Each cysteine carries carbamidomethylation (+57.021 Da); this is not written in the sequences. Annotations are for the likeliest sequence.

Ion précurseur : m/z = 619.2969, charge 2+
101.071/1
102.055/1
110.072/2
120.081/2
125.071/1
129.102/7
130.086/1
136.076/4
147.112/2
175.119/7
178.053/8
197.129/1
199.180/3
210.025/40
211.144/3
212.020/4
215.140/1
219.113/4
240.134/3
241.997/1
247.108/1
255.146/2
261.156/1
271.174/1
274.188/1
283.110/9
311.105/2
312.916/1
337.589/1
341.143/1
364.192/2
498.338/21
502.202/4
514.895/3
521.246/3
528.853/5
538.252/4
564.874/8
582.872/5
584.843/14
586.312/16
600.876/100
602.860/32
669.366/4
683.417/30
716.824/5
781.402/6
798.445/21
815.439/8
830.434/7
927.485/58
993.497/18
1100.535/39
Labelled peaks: 175.12 y1 +R; 498.34 y4 +PLI; 683.42 y6 +GQ; 798.45 y7 +D; 927.49 y8 +E; 311.11 b2 +M(ox)Y; 271.17 y2-NH3; 247.11 b2-CH4SO; 283.11 a2; 101.07 immonium Q; 102.06 immonium E; 136.08 immonium Y
Best match: M(ox)YEDGQPLIR
Conf.: 99%
PTMs: oxidation on M1
Molecular formula: C53H84N14O18S
Calculated mass: 1236.5809 Da
Matched intensity: 30%
Bond coverage: 5 of 9
Taxon: Chlamydomonas reinhardtii
Stretches of unproven order: M1-Y2, G5-Q6, P7-I9

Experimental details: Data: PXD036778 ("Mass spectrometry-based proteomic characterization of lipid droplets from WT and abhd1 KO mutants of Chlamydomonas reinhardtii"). Source species: Chlamydomonas reinhardtii. Recorded for this sample: material: isolated lipid droplets; treatment: nitrogen starvation; genotype: wild type. The proteins were cleaved with trypsin. Run on Q Exactive HF.